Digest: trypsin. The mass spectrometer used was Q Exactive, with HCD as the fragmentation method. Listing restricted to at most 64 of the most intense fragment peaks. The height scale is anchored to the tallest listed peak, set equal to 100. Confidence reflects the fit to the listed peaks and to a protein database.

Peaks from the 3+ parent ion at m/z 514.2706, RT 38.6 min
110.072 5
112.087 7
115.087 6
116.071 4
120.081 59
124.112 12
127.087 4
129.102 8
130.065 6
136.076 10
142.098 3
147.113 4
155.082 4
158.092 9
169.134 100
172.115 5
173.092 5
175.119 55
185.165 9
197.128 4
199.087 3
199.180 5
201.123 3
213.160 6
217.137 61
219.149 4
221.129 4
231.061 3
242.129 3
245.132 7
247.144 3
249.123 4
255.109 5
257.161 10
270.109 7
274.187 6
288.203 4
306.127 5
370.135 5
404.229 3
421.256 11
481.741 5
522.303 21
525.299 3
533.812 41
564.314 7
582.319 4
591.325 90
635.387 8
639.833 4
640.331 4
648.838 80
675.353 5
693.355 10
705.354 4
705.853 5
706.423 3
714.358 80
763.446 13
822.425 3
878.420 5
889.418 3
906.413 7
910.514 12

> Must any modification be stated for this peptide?
No modifications to list.

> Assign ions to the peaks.
  591.33 y10++
  648.84 y11++
  714.36 y12++
  217.14 a2+
  120.08 immonium F
  175.12 y1+
  533.81 y9++
  522.30 y4+
  763.45 y7+
  910.51 y8+
  421.26 y3+
  257.16 y2-NH3+
  158.09 y1-NH3+
  635.39 y5+
  112.09 immonium R-NH3
  906.41 b8+
  245.13 b2+
  274.19 y2+
  705.85 y12-H2O++ isotope
  878.42 a8+
  640.33 y11-NH3++
  249.12 internal TF
  705.35 y12-H2O++
  219.15 internal FV-CO
  221.13 internal TF-CO
  582.32 y10-H2O++
  639.83 y11-H2O++
  404.23 y3-NH3+
  525.30 y9-NH3++
  231.06 internal DD
  706.42 y6+
  247.14 internal FV

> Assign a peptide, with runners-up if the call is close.
IMDDRFGALTFVR, probability 0.99

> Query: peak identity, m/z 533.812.
The identity of the m/z 533.812 peak is y9++: the last 9 residues (RFGALTFVR), charge 2+.